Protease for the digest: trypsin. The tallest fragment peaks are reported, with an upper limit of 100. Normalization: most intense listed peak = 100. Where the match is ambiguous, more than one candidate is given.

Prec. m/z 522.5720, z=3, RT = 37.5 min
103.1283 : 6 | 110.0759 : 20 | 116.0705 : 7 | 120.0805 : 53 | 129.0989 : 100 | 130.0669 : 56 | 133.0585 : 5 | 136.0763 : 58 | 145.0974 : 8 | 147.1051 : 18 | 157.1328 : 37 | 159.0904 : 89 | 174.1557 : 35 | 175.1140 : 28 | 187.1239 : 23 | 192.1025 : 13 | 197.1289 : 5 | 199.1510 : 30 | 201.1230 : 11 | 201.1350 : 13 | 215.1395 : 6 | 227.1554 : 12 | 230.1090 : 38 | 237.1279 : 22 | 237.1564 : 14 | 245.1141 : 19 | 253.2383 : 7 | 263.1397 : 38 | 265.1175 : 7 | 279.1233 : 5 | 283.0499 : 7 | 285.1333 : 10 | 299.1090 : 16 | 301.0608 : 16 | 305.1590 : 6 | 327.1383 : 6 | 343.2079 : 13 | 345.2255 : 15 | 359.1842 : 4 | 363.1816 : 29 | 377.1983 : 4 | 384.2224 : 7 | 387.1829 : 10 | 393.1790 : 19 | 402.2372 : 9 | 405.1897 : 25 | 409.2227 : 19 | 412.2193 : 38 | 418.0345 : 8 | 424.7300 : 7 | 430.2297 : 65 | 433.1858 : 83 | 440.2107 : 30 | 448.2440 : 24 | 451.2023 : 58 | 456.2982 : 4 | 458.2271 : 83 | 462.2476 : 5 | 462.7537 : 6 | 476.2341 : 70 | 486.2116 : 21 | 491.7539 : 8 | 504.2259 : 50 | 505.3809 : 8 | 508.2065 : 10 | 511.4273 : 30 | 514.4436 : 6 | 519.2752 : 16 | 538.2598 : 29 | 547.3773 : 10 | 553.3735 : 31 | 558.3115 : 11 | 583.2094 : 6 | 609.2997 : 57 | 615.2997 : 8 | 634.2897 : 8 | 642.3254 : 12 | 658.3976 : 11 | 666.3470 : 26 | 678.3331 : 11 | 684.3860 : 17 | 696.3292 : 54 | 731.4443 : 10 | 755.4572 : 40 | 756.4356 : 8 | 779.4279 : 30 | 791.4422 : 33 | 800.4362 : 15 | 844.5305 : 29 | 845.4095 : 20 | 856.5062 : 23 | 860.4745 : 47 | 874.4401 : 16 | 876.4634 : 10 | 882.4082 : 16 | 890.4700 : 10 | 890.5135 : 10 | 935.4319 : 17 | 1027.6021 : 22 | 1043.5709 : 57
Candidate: TQYYQWSAESFR (confidence 0.99)
Chemical formula: C72H96N18O22 | Calculated mass: 1564.6947 Da | Intensity explained: 19% | Cleavages seen: 7 of 11 | Observed mass: 1564.694 Da | Stretches of unproven order: T1-Q2, Y4-Q5, S10-R12
Peak assignments: y3 = 409.2227, y4 = 538.2598, y5 = 609.2997, y5^2 = 305.1590, y6 = 696.3292, y7 = 882.4082, b2 = 230.1090, b3 = 393.1790, y6-H2O = 678.3331, imm F = 120.0805, imm Y = 136.0763, imm W = 159.0904